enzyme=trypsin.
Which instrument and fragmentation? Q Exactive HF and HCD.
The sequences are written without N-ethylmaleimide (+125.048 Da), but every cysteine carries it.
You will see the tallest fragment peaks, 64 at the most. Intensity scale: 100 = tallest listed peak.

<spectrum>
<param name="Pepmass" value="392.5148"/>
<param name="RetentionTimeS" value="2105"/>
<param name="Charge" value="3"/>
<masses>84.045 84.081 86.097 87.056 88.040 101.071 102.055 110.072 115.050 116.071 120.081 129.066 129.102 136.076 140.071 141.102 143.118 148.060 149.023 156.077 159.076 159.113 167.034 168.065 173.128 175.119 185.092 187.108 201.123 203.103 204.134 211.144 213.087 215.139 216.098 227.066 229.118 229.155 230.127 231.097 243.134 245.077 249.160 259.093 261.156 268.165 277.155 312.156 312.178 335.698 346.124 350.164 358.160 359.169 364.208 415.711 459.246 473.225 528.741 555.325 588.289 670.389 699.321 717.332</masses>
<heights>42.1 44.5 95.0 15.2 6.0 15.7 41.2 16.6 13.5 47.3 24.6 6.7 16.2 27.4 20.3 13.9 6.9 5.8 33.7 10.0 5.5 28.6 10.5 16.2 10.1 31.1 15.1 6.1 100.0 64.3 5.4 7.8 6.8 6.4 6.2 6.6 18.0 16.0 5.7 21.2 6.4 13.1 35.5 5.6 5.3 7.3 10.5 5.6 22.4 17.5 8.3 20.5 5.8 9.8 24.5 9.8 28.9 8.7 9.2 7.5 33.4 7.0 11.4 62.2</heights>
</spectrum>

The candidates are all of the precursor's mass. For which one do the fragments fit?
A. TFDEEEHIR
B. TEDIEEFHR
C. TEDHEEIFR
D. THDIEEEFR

TEDIEEFHR, listed as B.

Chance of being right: 0.99
Peak identities:
86.097 → imm L/I
203.103 → a2
717.332 → y5
84.045 → imm E-H2O
102.055 → imm E
588.289 → y4
175.119 → y1
459.246 → y3
120.081 → imm F
312.178 → y2
231.097 → b2
350.164 → y5-H2O^2+
110.072 → imm H
699.321 → y5-H2O
415.711 → y6^2+
359.169 → y5^2+
528.741 → y8-H2O^2+
473.225 → y7^2+
346.124 → b3
213.087 → b2-H2O
88.040 → imm D
358.160 → int EDI
230.127 → y3^2+